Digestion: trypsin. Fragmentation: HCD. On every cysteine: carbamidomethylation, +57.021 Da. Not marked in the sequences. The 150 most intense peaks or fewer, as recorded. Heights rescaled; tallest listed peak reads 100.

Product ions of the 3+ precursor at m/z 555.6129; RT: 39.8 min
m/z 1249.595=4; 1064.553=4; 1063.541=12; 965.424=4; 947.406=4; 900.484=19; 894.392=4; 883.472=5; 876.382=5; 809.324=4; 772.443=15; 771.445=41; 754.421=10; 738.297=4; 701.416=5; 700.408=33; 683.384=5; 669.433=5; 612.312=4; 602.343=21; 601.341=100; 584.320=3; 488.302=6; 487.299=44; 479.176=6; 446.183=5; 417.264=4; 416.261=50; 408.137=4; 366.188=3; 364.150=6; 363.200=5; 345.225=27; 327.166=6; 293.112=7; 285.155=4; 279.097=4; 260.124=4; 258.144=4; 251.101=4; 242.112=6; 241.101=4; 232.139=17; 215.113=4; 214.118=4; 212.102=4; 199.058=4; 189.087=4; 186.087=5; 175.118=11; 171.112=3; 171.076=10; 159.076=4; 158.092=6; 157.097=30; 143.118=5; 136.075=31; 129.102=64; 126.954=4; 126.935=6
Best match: GVTSAADYEAVNAALGR (50%); or GVTSAADYEAVNAAIGR (50%)
Mass alone cannot separate the I and L versions.
Peaks accounted for (top candidate): {"601.341": "y6", "129.102": "a2", "416.261": "y4", "487.299": "y5", "771.445": "y8", "700.408": "y7", "136.075": "Imm-Y", "157.097": "b2", "345.225": "y3", "602.343": "y6 isotope", "900.484": "y9", "232.139": "y2", "772.443": "y8 isotope", "1063.541": "y10", "175.118": "y1", "171.076": "internal-TS-H2O", "754.421": "y8-NH3", "293.112": "internal-YE", "242.112": "internal-TSA-H2O", "364.150": "internal-YEA", "479.176": "internal-ADYE", "488.302": "y5 isotope", "158.092": "y1-NH3", "327.166": "b4-H2O", "186.087": "internal-NA", "883.472": "y9-NH3", "701.416": "y7 isotope", "143.118": "internal-AV-CO", "876.382": "b9-H2O", "683.384": "y7-NH3", "215.113": "y2-NH3", "214.118": "internal-VN", "279.097": "internal-DY", "894.392": "b9", "258.144": "b3", "965.424": "b10", "159.076": "internal-SA", "1249.595": "y12", "408.137": "internal-DYE", "251.101": "internal-DY-CO", "417.264": "y4 isotope", "260.124": "internal-TSA", "1064.553": "y10 isotope", "189.087": "internal-TS", "285.155": "internal-AVN", "947.406": "b10-H2O", "584.320": "y6-NH3", "171.112": "internal-AV"}